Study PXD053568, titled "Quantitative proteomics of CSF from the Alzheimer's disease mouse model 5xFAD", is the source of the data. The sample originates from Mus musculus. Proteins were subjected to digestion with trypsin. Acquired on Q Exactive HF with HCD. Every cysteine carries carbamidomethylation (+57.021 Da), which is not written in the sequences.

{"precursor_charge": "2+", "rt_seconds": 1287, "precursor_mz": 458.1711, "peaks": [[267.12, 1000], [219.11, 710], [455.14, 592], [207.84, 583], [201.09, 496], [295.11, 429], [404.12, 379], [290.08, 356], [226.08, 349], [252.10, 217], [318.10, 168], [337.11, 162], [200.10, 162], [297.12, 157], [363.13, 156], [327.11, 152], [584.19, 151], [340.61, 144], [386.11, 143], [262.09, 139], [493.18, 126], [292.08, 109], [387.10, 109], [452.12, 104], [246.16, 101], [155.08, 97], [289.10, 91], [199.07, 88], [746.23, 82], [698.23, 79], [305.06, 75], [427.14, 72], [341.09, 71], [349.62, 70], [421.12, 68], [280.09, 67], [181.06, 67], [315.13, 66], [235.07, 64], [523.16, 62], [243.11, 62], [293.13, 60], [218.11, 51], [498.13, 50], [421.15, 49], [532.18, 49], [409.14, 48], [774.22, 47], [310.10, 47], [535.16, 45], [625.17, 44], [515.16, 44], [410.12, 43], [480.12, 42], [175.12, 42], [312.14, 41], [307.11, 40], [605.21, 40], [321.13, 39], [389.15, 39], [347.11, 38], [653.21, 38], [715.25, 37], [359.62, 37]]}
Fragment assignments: y2+ +QA 218.11 | b2+ +YM 295.11 | b3+ +C 455.14 | b4+ +E 584.19 | b5+ +N 698.23 | y2-H2O+ 200.10 | y2-NH3+ 201.09 | y3-NH3+ 315.13 | a2+ 267.12 | a3+ 427.14 | int(CEN-H2O) 386.11 | int(CEN) 404.12 | int(MCE) 421.12 | int(CENQ) 532.18 | int(MCEN) 535.16
Leading candidate: YMCENQA
Confidence in the match: 85%
Modifications: only the fixed ones; Molecular formula: C36H54N10O14S2; Calculated monoisotopic mass: 914.3262 Da; Intensity explained: 40%; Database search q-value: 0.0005; From protein: Albumin (Alb, P07724); Species: Mus musculus; Observed mass: 914.328 Da; Termini: one end was not made by the enzyme; Order not fixed by the main ion series: Y1-M2, Q6-A7